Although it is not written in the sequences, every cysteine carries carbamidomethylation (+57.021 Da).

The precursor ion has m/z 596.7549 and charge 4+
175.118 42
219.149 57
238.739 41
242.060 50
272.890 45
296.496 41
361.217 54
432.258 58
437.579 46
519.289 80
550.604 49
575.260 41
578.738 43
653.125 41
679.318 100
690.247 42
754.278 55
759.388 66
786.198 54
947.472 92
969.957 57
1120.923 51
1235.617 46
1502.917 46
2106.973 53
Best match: GLGEHDCDHNEDAGVVCSASVR
Conf.: fairly high
Monoisotopic mass: 2382.9917 Da
Share of listed intensity explained: 32%
Backbone bonds with an ion: 7 of 21
Protein: Soluble scavenger receptor cysteine-rich domain-containing protein SSC5D (LOC115573554, A0A671VY82)
Taxon: Sparus aurata
Ion assignments:
mz,ion
175.118,y1
361.217,y3
432.258,y4
519.289,y5
679.318,y6
690.247,b12++
754.278,b14++

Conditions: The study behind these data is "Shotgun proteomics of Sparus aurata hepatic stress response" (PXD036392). Sample origin: Sparus aurata. Conditions of this sample: material: liver; trial: hypoxia; time: 48 h. Protease used: trypsin. Instrument: Q Exactive.